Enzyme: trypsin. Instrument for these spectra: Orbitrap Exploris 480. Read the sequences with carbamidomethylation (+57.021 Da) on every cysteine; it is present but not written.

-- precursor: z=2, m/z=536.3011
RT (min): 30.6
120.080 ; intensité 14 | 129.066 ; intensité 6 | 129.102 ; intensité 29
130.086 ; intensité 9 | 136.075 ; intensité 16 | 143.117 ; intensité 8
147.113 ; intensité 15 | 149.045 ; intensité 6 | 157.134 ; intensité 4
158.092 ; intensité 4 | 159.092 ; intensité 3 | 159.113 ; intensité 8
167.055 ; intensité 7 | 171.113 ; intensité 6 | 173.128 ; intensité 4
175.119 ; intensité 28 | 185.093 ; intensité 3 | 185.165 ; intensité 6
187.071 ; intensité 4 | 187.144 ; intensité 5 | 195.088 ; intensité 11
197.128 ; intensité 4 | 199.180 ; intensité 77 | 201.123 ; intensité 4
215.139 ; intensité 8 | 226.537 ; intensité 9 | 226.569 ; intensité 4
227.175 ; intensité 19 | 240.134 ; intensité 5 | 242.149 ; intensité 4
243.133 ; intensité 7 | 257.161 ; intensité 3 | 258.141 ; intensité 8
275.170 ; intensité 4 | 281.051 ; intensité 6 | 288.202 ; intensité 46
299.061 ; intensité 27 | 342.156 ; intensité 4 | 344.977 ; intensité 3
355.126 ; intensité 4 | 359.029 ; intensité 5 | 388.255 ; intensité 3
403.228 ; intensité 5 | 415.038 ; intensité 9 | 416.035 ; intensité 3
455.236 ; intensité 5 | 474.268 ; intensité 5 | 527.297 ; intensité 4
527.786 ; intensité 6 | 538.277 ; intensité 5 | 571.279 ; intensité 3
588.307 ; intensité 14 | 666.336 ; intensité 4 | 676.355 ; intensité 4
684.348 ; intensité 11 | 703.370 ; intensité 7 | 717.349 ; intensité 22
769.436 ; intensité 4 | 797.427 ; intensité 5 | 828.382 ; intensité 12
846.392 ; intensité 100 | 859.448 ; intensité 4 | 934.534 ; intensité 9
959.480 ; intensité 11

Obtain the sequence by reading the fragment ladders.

Since the precursor at m/z 536.3011 has charge 2+, its neutral mass is 1070.588 Da.

From a start of water plus a proton (19.018), the y ions read from the C-terminal end:
y1 147.113: +128.095 = K
y2 275.170: +128.057 = Q
y3 388.255: +113.085 = L/I
y? 934.534: +546.279 = a gap that this step does not resolve
From the final y ion to the full peptide (MH+): 137.06 = H

We read the b series from the N-terminus, starting from a proton (1.007):
b2 195.088: +194.081 = a gap consistent with G + H
b3 342.156: +147.068 = F
b4 455.236: +113.080 = L/I
b6 684.348: +229.112 = a gap consistent with Q + T
b7 797.427: +113.079 = L/I
MH+ minus water minus the last b ion: 256.16 = a gap consistent with K + Q

Across the two ladders, b 195.088 to the complement of y 934.534: 57.02 = G

So far the sequence reads HGFL[229.112 Da]LQK, with masses in place of the unread parts. L is written for L/I.

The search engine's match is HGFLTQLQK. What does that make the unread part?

TQ accounts for the 229.112 gap (calc. 229.106).
Its calculated mass is 1070.587 Da, and the precursor gives 1070.588.

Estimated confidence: near certain
Peaks accounted for: 129.102: y1-18 | 147.113: y1 | 120.080: Imm-F | 195.088: b2 | 684.348: b6 | 130.086: y1-17 | 934.534: y8 | 258.141: y2-17 | 527.786: parent-17^2+ | 797.427: b7 | 538.277: b5-18 | 455.236: b4 | 275.170: y2 | 527.297: parent-18^2+ | 666.336: b6-18 | 769.436: a7 | 342.156: b3 | 257.161: y2-18 | 388.255: y3